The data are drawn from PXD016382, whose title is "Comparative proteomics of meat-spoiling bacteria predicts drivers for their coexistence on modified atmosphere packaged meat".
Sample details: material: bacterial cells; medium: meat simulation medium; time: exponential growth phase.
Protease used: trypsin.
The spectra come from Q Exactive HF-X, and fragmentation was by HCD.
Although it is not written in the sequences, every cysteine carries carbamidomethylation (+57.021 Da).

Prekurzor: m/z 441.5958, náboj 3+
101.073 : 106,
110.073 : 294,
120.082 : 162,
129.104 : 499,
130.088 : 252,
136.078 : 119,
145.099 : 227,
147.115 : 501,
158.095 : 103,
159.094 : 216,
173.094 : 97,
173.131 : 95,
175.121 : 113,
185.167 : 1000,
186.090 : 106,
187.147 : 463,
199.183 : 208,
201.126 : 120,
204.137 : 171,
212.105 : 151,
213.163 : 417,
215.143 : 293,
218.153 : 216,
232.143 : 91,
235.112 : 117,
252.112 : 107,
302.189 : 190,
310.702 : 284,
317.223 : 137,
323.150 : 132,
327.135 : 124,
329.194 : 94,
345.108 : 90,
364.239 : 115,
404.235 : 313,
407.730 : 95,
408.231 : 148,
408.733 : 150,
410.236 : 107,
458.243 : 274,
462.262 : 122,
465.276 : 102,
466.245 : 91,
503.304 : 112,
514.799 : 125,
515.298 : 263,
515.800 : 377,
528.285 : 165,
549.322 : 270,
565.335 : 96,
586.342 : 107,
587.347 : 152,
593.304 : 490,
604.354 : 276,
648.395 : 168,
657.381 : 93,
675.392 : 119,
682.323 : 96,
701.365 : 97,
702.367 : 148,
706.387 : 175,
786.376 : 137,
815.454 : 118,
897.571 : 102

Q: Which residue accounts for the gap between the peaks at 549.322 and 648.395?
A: Taking the difference yields 99.073, in agreement with valine (V), residue mass 99.068.

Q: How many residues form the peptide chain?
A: The peptide has 12 residues.

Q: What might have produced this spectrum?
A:
1. LIHGQVATVWAK [99%]

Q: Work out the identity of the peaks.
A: 147.115 y1, 129.104 y1-H2O, 404.235 y3, 110.073 immonium H, 604.354 y5, 458.243 int ATVW, 549.322 b5, 130.088 y1-NH3, 159.094 immonium W, 218.153 y2, 199.183 a2, 648.395 b6, 323.150 int HGQ, 201.126 y2-NH3, 675.392 y6, 364.239 b3, 503.304 y4, 586.342 y5-H2O, 101.073 immonium Q, 329.194 y6-H2O++, 657.381 y6-H2O

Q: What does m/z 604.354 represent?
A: Peak m/z 604.354 -> y5: the last 5 residues (TVWAK), charge 1+.

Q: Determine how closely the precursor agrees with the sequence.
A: Taking 441.5908 as the calculated m/z, the error equals +11.3 ppm.

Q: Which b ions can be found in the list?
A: b3, b5 and b6.

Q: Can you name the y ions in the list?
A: y1, y2, y3, y4, y5 and y6.